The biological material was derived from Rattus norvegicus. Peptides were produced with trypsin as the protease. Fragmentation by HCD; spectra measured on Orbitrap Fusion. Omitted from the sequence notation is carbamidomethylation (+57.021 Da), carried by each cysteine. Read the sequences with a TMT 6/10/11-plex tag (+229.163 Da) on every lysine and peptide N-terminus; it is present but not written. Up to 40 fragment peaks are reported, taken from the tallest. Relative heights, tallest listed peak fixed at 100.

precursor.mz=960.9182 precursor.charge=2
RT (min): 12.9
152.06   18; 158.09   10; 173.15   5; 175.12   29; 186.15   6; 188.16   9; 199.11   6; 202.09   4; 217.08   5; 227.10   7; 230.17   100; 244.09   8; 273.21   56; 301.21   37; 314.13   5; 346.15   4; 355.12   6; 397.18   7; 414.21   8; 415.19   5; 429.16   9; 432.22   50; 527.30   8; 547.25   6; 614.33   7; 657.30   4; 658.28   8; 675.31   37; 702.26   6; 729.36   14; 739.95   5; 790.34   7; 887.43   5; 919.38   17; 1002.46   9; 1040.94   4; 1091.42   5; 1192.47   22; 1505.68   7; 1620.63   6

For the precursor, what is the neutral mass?
1919.822 Da, which is the difference m/z − 1.00728 multiplied by 2.

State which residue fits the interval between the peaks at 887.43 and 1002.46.
Gap of 115.03 observed, consistent with residue mass 115.03 for aspartate (D).

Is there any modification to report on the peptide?
Negative.

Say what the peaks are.
175.12 y1 +R; 432.22 y3 +QE; 547.25 y4 +D; 675.31 y5 +Q; 790.34 y6 +D; 919.38 y7 +E; 1091.42 y9 +GD; 1192.47 y10 +T; 1620.63 y14; 301.21 b1 +A; 527.30 b3 +PE; 614.33 b4 +S; 729.36 b5 +D; 887.43 b7 +TG; 1002.46 b8 +D; 158.09 y1-NH3; 414.21 y3-H2O; 415.19 y3-NH3; 657.30 y5-H2O; 658.28 y5-NH3; 273.21 a1; 199.11 internal-PE-CO; 217.08 internal-ES; 227.10 internal-PE; 244.09 internal-DQ; 314.13 internal-PES; 429.16 internal-PESD; 230.17 intact tag

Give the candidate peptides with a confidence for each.
APESDTGDEDQDQER (prob. 0.99)